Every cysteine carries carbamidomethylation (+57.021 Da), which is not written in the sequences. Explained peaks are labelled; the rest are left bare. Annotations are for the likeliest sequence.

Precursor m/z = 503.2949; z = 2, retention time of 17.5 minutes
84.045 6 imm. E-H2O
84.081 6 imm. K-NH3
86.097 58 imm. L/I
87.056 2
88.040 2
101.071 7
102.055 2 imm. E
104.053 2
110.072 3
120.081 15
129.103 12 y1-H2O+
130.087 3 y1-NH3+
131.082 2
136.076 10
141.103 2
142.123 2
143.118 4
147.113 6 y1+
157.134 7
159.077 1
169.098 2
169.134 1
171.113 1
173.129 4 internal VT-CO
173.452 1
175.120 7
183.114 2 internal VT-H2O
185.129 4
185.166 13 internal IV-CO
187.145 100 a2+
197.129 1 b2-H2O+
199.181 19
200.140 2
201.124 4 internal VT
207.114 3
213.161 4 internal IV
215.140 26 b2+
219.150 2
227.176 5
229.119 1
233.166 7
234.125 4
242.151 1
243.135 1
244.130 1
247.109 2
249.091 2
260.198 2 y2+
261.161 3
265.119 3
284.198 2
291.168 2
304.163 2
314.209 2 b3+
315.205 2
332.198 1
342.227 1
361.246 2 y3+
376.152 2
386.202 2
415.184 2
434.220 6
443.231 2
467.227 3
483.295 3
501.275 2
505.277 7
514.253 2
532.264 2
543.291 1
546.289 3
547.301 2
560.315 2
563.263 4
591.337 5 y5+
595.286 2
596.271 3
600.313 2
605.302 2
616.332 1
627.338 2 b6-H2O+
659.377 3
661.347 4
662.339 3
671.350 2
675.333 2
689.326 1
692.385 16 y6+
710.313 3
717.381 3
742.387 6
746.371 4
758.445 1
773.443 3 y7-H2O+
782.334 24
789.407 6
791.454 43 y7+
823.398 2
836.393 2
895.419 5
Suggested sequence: TIVTTETIK (prob. 99%)
PTMs: none
Molecular formula: C44H80N10O16
Calculated mass: 1004.5754 Da
Cleavages seen: 6 of 8
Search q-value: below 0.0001
Measured neutral mass: 1004.575 Da

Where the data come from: Sample conditions: organism: mouse cecal microbiota; treatment: 100% U-13C glucose labelling; medium: deoxygenated M9 medium with 0.3 g/L sodium thioglycolate; setting: anaerobic incubation. Digested with trypsin. For these measurements the instrument was Orbitrap Fusion Lumos and fragmentation was done by HCD.